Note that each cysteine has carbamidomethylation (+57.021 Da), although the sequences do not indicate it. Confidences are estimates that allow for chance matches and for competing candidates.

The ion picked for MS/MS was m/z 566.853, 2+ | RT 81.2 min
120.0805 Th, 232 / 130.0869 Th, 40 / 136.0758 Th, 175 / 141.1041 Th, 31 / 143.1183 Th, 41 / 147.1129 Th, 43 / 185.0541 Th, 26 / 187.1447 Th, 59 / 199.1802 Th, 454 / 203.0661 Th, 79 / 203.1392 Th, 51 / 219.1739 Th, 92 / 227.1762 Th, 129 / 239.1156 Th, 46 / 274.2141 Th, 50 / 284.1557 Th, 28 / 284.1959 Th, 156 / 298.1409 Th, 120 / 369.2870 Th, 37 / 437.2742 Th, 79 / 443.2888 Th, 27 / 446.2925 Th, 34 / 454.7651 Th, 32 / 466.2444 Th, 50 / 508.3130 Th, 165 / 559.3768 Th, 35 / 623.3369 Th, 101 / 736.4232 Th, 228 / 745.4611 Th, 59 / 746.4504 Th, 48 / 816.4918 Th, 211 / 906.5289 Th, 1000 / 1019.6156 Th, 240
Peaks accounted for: -
Call: not identified

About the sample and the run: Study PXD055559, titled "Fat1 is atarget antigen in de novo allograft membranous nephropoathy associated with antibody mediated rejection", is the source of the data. The sample was sourced from Homo sapiens. Sample details: material: kidney allograft glomeruli (laser-microdissected, FFPE). Digestion: trypsin. Measurements were performed with Q Exactive as the instrument.